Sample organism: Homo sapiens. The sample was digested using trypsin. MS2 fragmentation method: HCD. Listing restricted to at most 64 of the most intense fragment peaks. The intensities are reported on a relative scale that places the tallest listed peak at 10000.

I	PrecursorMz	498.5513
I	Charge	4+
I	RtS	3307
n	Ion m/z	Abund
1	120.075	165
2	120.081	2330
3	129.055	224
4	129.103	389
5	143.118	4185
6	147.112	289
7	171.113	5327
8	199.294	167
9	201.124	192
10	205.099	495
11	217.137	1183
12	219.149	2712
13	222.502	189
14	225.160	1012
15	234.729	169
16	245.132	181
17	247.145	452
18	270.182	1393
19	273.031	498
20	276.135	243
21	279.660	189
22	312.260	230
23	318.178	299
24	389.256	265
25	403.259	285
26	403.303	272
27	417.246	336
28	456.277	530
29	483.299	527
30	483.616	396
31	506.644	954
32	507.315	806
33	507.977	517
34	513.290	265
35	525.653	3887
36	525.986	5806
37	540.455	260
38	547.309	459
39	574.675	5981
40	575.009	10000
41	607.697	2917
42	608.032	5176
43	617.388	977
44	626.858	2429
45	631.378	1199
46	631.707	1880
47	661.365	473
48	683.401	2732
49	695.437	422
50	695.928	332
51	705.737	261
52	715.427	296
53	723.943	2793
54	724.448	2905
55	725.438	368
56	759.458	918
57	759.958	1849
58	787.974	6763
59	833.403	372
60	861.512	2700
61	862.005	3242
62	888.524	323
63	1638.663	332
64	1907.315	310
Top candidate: VAVFGAGGVGKSSLVLRFVK
How sure: fairly high
Mods: none
Share of listed intensity explained: 77%
Cleavages seen: 9 of 19
Species: Homo sapiens
Peak annotations:
mz,ion
147.112,y1
617.388,y11^2
695.437,y13^2
723.943,y14^2
759.458,y15^2
506.644,y15^3
787.974,y16^2
525.653,y16^3
861.512,y17^2
574.675,y17^3
607.697,y18^3
631.378,y19^3
171.113,b2
270.182,b3
417.246,b4
129.103,y1-H2O
715.427,y14-NH3^2
143.118,a2
389.256,a4
201.124,internal SL
205.099,internal FG
219.149,internal VF-CO
247.145,internal VF
276.135,internal FGA
120.081,F immonium
525.986,y16^3 M+1
575.009,y17^3 M+1
608.032,y18^3 M+1
631.707,y19^3 M+1
724.448,y14^2 M+1